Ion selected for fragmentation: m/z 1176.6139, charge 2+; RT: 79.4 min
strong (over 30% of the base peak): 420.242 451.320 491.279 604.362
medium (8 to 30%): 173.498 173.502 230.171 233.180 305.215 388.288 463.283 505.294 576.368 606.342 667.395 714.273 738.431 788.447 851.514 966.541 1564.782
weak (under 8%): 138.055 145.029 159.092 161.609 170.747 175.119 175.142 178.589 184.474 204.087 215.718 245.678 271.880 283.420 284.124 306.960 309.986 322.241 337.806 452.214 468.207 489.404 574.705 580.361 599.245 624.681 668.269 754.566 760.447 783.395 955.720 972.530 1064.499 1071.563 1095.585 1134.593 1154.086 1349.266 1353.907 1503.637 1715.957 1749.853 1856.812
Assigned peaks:
* 451.320 = y(1)
* 580.361 = y(2)
* 667.395 = y(3)
* 738.431 = y(4)
* 851.514 = y(5)
* 966.541 = y(6)
* 1095.585 = y(7)
* 1564.782 = y(11)
* 420.242 = b(1)
* 491.279 = b(2)
* 604.362 = b(3)
* 788.447 = b(5)
* 1071.563 = b(8)
* 463.283 = a(2)
* 576.368 = a(3)
* 760.447 = a(5)
* 284.124 = int(PGE)
* 468.207 = int(PSPGE)
* 599.245 = int(PGEWE)
* 714.273 = int(PGEWED)
* 159.092 = Imm-W
* 305.215 = tag ion
Proposed peptides: {"(tmtpro)-DALPSPGEWEDLASEK(tmtpro)": "99%"}
Elemental formula: C92[13C]14H164N20[15N]4O35 | Calculated mass: 2351.2142 Da | Intensity explained: 63% | Bonds covered: 12 of 15 | Residues the ladder does not order: P4-S5, P6-E8

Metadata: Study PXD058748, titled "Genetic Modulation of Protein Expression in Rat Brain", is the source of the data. Sample source (organism): Rattus norvegicus. Experimental condition: material: whole brain. Protease for the digest: trypsin. How were the spectra acquired? On Orbitrap Fusion, using HCD.